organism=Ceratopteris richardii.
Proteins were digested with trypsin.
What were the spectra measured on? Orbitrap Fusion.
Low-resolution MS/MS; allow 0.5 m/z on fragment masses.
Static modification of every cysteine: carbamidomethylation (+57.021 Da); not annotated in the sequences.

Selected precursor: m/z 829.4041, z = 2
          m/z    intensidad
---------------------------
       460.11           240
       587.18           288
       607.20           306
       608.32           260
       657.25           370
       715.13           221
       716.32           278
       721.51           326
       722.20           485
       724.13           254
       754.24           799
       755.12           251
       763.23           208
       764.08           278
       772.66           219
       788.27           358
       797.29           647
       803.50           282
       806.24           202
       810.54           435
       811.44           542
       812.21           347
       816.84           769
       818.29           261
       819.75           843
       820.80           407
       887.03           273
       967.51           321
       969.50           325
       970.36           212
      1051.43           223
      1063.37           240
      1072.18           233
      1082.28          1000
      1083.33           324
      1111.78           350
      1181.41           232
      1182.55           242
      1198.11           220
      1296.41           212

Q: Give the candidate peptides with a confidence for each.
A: TNM[Oxidation]NVDNVFFTIAR
Est. probability: 0.99
Runners-up: -

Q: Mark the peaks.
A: y5 607.20 | y6 754.24 | y8 967.51 | y9 1082.28 | y12++ 722.20 | b9 1051.43 | y4 or b4-NH3 460.11 | y10 or b10-NH3 1181.41 | y6 isotope 755.12 | y9 isotope 1083.33

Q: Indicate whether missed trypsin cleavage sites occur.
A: There are none.